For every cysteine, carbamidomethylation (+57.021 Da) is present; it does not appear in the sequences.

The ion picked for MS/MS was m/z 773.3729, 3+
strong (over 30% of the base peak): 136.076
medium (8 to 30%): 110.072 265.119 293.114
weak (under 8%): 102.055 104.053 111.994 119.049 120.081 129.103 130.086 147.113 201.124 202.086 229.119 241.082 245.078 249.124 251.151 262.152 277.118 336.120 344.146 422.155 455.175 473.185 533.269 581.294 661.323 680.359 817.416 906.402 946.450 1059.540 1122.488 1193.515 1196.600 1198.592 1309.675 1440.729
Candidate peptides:
1) YEEDLDIMLHLEHVGDYVK | 99%
Elemental formula: C104H156N24O34S
Calculated mass: 2317.0936 Da
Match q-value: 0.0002
Source protein: KaiC-like domain-containing protein (TPE_1537, S5ZN64)
Observed mass: 2317.097 Da
Order not fixed by the main ion series: Y1-E2, D4-I7, G15-V18
Annotated peaks: 136.076 = imm Y, 265.119 = a2, 293.114 = b2, 110.072 = imm H, 147.113 = y1, 102.055 = imm E, 229.119 = int DL, 129.103 = y1-H2O, 1059.540 = y9, 201.124 = int DL-CO, 581.294 = y5, 1196.600 = y10, 473.185 = int EDLD, 1309.675 = y11, 130.086 = y1-NH3, 946.450 = y8, 680.359 = y6, 817.416 = y7, 344.146 = int DLD, 104.053 = imm M, 1122.488 = b9, 245.078 = int ED, 336.120 = int GDY, 251.151 = int LH, 422.155 = b3, 1440.729 = y12

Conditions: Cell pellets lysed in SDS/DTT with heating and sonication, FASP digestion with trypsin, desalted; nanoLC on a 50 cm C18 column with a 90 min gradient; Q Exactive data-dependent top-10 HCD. Conditions of this sample: organism: Treponema pedis; material: cell pellet. The peptides result from digestion with trypsin. Spectra were acquired on Q Exactive.